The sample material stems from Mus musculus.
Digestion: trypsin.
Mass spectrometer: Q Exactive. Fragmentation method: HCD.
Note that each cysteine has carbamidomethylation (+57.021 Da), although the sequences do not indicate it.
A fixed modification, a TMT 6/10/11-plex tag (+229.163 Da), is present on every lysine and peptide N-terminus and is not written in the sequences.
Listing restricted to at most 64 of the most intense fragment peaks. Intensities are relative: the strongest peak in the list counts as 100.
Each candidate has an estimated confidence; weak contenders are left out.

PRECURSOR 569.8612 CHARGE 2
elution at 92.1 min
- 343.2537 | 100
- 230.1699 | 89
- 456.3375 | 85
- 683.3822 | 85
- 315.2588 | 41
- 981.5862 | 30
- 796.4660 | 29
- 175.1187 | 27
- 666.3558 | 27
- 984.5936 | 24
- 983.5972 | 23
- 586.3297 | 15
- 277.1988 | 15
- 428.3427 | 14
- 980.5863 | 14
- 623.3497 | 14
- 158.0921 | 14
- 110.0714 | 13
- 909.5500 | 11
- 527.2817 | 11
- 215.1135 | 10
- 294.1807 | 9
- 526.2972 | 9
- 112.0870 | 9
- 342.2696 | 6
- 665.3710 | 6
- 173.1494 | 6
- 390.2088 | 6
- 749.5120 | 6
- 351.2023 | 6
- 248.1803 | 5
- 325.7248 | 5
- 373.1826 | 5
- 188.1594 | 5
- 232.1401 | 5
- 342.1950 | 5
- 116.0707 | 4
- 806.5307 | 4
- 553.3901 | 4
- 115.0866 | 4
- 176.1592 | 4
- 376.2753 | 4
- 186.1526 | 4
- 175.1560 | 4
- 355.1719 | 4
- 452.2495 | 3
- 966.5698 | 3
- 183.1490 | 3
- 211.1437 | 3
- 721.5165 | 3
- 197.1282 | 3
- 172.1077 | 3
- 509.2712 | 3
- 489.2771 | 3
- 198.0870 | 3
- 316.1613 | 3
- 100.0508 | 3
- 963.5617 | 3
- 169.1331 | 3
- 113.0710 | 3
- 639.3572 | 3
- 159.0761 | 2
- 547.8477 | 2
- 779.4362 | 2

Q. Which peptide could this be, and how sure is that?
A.
1) LLPPVGTGR (prob. 0.99)

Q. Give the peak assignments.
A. b1 at 343.2537 | cleaved tag at 230.1699 | b2 at 456.3375 | y7 at 683.3822 | a1 at 315.2588 | y8 at 796.4660 | y1 at 175.1187 | y7-NH3 at 666.3558 | y6 at 586.3297 | a2 at 428.3427 | y1-NH3 at 158.0921 | y2-NH3 at 215.1135 | int PPV at 294.1807 | imm(R-NH3) at 112.0870 | y7-H2O at 665.3710 | y4 at 390.2088 | b5 at 749.5120 | int PPVG at 351.2023 | y4-NH3 at 373.1826 | y2 at 232.1401 | y7²⁺ at 342.1950 | b6 at 806.5307 | b3 at 553.3901 | int PPVGT at 452.2495 | int LP-CO at 183.1490 | int LP at 211.1437 | a5 at 721.5165 | int PV at 197.1282 | int PPVGTG at 509.2712 | y5 at 489.2771 | y3-NH3 at 316.1613 | int PV-CO at 169.1331 | int GT at 159.0761 | y8-NH3 at 779.4362

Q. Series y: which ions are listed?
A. y1, y2, y4, y5, y6, y7 and y8.